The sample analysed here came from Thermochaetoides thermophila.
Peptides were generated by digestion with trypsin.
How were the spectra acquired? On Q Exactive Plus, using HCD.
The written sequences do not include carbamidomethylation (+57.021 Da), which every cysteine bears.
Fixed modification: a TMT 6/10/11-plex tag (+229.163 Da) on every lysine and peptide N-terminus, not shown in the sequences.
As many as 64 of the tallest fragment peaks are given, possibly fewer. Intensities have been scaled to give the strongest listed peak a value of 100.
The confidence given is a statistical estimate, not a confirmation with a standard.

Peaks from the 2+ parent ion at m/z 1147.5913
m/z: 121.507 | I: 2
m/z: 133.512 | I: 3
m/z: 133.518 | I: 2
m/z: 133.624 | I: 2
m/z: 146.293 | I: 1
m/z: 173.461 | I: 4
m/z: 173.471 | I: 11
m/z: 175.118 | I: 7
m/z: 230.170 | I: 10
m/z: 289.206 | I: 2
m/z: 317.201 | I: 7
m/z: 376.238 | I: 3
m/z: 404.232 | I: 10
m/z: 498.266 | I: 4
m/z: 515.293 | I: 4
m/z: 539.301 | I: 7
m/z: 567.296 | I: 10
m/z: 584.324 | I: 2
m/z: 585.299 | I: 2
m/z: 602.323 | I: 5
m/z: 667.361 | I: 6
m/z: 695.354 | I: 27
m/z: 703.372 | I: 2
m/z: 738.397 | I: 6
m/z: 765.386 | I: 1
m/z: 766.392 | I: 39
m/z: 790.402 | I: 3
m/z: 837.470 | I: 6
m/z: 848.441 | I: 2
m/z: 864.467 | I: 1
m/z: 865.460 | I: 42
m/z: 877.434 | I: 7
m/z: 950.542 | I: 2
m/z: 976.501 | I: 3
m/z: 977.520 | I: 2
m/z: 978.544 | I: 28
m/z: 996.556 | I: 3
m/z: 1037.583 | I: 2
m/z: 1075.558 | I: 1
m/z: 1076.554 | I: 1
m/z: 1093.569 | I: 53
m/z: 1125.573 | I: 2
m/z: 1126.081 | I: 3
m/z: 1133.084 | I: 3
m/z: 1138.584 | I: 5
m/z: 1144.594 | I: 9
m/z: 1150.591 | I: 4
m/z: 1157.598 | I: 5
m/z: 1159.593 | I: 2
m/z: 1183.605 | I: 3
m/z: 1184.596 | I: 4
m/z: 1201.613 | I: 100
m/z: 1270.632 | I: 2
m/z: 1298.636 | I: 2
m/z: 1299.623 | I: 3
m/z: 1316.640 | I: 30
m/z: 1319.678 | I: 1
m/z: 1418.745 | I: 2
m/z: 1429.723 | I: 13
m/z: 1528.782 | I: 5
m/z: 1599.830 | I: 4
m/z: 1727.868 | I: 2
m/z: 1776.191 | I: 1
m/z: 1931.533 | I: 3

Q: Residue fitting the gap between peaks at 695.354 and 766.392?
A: Delta = 71.038; match: alanine (A) (residue mass 71.037).

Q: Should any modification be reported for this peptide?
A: Yes, the peptide carries deamidation on N8.

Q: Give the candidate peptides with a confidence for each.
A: SSYQAVIN(deam)GPAVSSTSPTAAR
Confidence: 99%
Alternatives: -

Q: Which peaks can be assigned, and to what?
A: 175.118 -> y1, 230.170 -> whole tag, 289.206 -> a1, 317.201 -> b1, 376.238 -> a2, 404.232 -> b2, 498.266 -> y5-17, 515.293 -> y5, 539.301 -> a3, 567.296 -> b3, 585.299 -> y6-17, 602.323 -> y6, 667.361 -> a4, 695.354 -> b4, 703.372 -> y7, 738.397 -> a5, 766.392 -> b5, 790.402 -> y8, 837.470 -> a6, 848.441 -> b6-17, 865.460 -> b6, 877.434 -> y9, 950.542 -> a7, 976.501 -> y10, 978.544 -> b7, 1075.558 -> b8-18, 1076.554 -> b8-18 isotope, 1093.569 -> b8, 1138.584 -> precursor-18(2+), 1144.594 -> y12, 1150.591 -> b9, 1183.605 -> y13-18, 1184.596 -> y13-17, 1201.613 -> y13, 1298.636 -> y14-18, 1299.623 -> y14-17, 1316.640 -> y14, 1429.723 -> y15, 1528.782 -> y16, 1599.830 -> y17

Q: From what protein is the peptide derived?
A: Putative actin binding protein (CTHT_0059400, G0SER2, Chaetomium thermophilum), residues 15 to 35.

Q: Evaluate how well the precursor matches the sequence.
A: The m/z calculates to 1147.5949, so the error is -3.2 ppm.

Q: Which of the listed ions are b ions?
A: b1, b2, b3, b4, b5, b6, b7, b8 and b9.